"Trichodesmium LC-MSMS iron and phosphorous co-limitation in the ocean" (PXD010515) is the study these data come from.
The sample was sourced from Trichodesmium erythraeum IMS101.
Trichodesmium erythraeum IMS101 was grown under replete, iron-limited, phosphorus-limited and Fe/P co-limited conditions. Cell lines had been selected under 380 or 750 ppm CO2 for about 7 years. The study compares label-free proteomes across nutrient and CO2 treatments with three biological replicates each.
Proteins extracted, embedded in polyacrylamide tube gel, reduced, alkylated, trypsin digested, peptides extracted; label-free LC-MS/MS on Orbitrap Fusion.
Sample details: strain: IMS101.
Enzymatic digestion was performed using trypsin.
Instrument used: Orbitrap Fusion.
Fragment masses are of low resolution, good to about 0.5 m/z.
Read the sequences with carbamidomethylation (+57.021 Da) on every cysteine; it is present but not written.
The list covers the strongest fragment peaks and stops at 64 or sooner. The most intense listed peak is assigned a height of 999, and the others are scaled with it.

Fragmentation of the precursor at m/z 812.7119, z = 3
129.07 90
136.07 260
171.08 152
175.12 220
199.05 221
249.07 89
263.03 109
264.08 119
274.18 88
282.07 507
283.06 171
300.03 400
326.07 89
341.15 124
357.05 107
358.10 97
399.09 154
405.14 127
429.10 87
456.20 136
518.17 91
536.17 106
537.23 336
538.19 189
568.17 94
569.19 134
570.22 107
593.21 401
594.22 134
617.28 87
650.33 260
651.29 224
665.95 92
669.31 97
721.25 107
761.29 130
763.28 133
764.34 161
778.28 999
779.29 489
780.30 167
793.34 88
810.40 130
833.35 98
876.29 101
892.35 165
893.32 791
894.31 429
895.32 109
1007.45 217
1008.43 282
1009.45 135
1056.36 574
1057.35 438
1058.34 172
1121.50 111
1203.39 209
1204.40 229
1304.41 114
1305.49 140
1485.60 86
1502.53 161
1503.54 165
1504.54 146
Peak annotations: 175.12 -> y1, 274.18 -> y2, 405.14 -> y3, 536.17 -> y4, 593.21 -> y5, 721.25 -> y6, 778.28 -> y7, 893.32 -> y8, 1056.36 -> y9, 1203.39 -> y10, 1304.41 -> y11, 1502.53 -> y13, 617.28 -> b12²⁺, 518.17 -> y4-H2O, 761.29 -> y7-NH3, 876.29 -> y8-NH3, 1485.60 -> y13-NH3, 199.05 -> b2-H2O, 300.03 -> b3-H2O, 399.09 -> b4-H2O, 456.20 -> b5-H2O, 569.19 -> b6-H2O, 763.28 -> b14-H2O²⁺, 1007.45 -> b19-H2O²⁺, 136.07 -> Y immonium, 594.22 -> y5 iso1, 779.29 -> y7 iso1, 894.31 -> y8 iso1, 1057.35 -> y9 iso1, 1503.54 -> y13 iso1
ID: DTTVGLEFAPTTFYDGQGMMVR
Confidence: 0.99
Other possibilities: nothing close
Modifications: none; Molecular formula: C107H162N26O35S2; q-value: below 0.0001; Source protein: Extracellular solute-binding protein, family 3 (Tery_1998, Q113S7); Residues: 114-135; Species: Trichodesmium erythraeum; Neutral mass: 2435.114 Da